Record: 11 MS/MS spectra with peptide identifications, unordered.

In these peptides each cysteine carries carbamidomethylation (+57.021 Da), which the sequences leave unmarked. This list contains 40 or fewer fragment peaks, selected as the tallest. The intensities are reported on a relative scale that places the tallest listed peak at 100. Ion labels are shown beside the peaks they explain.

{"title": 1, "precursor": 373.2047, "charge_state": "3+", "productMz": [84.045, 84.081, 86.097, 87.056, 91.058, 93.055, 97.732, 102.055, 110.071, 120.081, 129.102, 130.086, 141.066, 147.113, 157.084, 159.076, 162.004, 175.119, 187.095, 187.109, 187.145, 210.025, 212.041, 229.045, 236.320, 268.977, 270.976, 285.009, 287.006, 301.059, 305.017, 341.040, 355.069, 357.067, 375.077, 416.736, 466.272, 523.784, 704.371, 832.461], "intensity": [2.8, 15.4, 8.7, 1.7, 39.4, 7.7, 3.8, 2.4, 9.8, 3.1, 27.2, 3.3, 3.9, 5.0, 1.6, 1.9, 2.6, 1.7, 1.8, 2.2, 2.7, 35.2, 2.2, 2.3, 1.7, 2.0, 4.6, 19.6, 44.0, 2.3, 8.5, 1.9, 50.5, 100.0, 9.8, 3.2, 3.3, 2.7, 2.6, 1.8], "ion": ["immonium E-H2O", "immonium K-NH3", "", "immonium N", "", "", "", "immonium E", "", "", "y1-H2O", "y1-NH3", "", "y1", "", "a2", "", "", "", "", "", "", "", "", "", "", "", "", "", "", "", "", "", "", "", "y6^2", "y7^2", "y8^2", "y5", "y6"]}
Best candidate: ADVKNKWEK
Conf.: 0.90
Other possibilities: none found
Monoisotopic mass: 1116.5928 Da

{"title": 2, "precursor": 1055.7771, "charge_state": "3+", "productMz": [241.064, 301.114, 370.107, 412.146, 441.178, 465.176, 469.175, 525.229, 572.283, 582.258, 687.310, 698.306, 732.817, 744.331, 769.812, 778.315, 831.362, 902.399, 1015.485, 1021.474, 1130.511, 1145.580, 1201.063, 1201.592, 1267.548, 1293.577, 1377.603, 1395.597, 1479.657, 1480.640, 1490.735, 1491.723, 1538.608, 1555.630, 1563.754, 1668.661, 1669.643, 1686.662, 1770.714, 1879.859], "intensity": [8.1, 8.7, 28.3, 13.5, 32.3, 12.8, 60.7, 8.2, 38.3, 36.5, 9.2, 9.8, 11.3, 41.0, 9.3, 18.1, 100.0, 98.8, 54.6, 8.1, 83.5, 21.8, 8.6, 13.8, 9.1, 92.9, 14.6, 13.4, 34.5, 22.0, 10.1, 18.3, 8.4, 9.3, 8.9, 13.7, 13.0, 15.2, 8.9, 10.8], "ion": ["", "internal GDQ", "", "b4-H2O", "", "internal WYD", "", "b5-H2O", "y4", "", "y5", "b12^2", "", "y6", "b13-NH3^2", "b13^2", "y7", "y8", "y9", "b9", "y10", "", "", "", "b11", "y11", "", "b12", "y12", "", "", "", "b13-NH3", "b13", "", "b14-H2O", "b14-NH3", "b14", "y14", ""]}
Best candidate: EGDQLNNLHDMQCMWYDLASGDSYFR
Conf.: 0.99
Other possibilities: none found
Monoisotopic mass: 3164.3063 Da

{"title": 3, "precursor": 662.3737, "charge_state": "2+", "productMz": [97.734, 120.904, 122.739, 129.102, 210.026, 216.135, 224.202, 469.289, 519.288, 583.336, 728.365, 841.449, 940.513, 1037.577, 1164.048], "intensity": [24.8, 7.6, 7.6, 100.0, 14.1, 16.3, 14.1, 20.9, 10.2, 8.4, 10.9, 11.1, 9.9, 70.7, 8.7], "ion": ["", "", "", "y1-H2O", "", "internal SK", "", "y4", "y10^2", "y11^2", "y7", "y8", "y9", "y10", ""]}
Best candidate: ASKPVLGSDHGKK
Conf.: 0.99
Other possibilities: none found
Monoisotopic mass: 1322.7306 Da

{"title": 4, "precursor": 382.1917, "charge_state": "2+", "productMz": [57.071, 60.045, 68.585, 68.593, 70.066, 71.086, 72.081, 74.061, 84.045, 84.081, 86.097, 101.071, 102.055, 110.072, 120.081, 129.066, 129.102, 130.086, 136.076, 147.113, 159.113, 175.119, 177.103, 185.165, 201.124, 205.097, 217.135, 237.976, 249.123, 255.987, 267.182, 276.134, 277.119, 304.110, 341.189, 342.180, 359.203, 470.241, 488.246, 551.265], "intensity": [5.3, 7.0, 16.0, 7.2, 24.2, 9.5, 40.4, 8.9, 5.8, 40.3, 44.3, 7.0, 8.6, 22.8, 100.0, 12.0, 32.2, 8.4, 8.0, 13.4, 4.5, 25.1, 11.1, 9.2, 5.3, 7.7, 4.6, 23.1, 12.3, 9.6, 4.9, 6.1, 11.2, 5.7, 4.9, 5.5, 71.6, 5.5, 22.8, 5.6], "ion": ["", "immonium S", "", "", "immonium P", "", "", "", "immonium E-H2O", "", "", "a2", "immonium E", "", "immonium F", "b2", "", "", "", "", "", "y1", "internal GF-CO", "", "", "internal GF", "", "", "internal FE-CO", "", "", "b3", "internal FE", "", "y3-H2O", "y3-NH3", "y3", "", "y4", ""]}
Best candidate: AGFEPSR
Conf.: 0.95
Other possibilities: none found
Monoisotopic mass: 762.3661 Da

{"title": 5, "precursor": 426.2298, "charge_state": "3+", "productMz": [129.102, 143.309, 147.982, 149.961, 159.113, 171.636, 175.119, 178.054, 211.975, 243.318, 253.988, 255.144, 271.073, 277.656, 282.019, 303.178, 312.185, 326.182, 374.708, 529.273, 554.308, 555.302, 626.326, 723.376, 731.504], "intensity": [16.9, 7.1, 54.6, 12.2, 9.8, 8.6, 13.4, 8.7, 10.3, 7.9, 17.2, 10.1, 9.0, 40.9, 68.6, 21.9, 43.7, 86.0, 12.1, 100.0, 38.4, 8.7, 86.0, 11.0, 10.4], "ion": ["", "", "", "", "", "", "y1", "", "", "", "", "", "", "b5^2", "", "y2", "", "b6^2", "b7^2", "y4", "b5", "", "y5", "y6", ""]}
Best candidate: KRDGPPPPEQR
Conf.: 0.99
Other possibilities: none found
Monoisotopic mass: 1275.6684 Da

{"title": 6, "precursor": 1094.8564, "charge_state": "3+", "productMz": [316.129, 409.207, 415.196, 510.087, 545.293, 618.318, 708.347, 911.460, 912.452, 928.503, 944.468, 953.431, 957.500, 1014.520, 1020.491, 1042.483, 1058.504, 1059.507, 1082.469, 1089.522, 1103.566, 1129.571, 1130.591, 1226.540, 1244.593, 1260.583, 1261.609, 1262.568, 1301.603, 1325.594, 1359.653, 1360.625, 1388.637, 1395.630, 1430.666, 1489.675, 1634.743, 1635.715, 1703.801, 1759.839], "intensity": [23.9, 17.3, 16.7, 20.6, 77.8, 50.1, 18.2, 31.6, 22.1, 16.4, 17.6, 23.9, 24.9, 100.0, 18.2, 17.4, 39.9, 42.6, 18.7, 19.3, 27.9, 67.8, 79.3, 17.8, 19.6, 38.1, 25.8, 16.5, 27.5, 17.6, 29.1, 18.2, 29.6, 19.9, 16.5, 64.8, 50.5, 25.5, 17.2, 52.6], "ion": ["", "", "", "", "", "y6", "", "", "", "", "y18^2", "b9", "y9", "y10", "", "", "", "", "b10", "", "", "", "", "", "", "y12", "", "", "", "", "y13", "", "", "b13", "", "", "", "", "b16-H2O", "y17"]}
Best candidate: ASSSKSEFEELEAKPTMAVMDGPLEPSSTAR
Conf.: 0.90
Other possibilities: none found
Monoisotopic mass: 3281.5432 Da

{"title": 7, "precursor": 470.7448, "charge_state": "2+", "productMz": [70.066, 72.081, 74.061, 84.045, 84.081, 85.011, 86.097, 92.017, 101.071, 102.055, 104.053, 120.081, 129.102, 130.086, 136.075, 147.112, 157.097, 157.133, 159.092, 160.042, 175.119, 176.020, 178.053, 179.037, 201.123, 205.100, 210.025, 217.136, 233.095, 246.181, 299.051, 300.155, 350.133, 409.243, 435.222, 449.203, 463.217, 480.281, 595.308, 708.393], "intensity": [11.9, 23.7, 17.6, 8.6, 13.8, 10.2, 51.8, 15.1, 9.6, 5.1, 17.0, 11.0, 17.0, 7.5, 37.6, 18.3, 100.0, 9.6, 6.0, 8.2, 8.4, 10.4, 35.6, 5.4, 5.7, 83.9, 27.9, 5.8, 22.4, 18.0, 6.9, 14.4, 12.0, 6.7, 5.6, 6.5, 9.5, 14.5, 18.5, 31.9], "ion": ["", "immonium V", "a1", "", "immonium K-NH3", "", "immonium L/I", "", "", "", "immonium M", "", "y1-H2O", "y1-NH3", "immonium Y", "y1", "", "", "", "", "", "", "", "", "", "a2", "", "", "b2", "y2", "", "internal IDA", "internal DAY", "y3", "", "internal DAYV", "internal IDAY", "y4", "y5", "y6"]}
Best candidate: TMIDAYVK
Conf.: 0.99
Other possibilities: none found
Monoisotopic mass: 939.4736 Da

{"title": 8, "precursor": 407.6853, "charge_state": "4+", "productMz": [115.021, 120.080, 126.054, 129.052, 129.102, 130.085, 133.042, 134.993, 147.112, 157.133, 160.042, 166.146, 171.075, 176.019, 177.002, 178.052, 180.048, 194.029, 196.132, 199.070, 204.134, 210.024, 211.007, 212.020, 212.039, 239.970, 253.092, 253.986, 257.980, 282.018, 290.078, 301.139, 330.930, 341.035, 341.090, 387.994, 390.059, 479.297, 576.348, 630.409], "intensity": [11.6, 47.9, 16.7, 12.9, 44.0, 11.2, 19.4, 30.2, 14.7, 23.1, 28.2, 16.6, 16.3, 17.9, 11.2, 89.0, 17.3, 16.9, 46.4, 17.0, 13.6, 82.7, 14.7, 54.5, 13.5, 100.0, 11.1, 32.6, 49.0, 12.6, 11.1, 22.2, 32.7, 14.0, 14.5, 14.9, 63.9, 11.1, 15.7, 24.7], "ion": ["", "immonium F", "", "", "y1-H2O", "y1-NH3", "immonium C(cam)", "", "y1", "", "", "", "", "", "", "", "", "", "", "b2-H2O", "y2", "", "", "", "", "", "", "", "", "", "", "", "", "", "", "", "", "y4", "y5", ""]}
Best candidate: ESCEFFHDPFKGK
Conf.: 0.90
Other possibilities: none found
Monoisotopic mass: 1626.7137 Da

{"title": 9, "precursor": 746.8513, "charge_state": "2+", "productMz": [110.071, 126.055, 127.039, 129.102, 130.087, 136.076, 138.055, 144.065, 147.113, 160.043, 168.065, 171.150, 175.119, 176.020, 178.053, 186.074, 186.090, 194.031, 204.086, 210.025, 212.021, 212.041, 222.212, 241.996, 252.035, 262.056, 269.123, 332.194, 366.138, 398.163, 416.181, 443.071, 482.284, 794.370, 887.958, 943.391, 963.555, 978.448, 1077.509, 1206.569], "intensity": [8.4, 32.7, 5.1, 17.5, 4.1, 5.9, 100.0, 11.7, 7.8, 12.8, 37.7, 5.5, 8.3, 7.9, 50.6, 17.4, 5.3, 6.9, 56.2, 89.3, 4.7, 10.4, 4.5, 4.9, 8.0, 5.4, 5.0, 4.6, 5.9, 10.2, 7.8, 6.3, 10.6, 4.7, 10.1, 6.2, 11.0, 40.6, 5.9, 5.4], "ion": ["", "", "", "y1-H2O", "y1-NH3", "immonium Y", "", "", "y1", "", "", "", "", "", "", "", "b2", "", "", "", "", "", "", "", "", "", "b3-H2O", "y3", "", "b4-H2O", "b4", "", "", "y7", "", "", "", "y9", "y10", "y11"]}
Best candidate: NATEVPSPDYSQGK
Conf.: 0.99
Other possibilities: none found
Monoisotopic mass: 1491.6842 Da

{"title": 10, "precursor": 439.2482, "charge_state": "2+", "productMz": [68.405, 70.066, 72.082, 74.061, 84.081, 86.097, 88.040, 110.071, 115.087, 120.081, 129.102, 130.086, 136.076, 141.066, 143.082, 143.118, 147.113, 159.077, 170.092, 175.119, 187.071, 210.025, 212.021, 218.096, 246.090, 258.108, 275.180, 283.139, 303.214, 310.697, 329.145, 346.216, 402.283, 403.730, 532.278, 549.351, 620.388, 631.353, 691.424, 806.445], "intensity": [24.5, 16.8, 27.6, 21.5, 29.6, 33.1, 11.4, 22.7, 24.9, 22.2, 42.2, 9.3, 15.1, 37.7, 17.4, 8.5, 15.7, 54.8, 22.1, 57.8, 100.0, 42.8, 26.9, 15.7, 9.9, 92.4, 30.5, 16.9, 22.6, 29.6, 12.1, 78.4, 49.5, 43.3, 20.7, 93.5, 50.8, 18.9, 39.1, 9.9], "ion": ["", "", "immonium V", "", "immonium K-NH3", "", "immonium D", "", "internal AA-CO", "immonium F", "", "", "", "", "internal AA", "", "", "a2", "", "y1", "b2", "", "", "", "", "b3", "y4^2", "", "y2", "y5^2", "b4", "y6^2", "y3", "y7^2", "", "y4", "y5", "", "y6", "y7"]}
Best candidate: ADAAFVKR
Conf.: 0.99
Other possibilities: none found
Monoisotopic mass: 876.4818 Da

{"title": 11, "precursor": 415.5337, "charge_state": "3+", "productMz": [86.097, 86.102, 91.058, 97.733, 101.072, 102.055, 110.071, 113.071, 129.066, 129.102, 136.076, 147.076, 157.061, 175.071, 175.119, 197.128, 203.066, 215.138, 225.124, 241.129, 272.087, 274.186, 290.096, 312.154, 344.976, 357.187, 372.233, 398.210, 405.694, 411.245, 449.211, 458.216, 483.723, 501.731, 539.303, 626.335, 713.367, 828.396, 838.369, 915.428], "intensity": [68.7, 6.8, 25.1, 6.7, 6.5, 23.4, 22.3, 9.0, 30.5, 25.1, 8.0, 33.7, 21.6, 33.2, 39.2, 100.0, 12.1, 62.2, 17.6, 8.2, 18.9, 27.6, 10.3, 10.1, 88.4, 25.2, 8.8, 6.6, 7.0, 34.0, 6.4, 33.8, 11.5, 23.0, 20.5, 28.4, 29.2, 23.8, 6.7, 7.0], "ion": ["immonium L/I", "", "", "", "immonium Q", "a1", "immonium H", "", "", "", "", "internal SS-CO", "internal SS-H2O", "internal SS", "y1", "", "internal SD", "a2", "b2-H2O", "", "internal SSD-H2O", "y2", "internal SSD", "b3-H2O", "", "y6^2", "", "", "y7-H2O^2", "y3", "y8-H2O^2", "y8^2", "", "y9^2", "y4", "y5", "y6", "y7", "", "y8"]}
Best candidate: ELSSDSSQHVR
Conf.: 0.99
Other possibilities: none found
Monoisotopic mass: 1243.5793 Da

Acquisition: organism=Arabidopsis thaliana. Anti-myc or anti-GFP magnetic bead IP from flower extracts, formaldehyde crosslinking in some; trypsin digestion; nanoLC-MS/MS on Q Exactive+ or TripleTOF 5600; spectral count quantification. Proteins were cut into peptides with trypsin.